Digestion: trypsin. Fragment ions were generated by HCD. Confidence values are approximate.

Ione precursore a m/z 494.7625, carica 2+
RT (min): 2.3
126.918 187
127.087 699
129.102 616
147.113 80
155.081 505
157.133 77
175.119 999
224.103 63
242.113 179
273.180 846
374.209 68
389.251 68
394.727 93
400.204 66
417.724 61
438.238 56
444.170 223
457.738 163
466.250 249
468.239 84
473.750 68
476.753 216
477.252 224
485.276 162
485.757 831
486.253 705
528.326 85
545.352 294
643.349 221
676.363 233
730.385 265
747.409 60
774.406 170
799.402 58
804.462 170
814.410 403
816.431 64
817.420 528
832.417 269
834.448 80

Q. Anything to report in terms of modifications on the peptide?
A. No.

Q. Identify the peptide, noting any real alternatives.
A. {"GPSSDRTLR": "99%"}

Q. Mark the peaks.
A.
a2: 127.087
b2: 155.081
y1: 175.119
b3-H2O: 224.103
b3: 242.113
y4++: 273.180
y6++: 374.209
y3: 389.251
y7++: 417.724
b5: 444.170
y8-NH3++: 457.738
y8++: 466.250
prec-H2O++: 485.757
prec-NH3++: 486.253
y4-NH3: 528.326
y4: 545.352
y5-NH3: 643.349
y6-NH3: 730.385
y6: 747.409
b8: 814.410
y7-H2O: 816.431
y7-NH3: 817.420
y7: 834.448

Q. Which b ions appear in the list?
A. b2, b3, b5 and b8.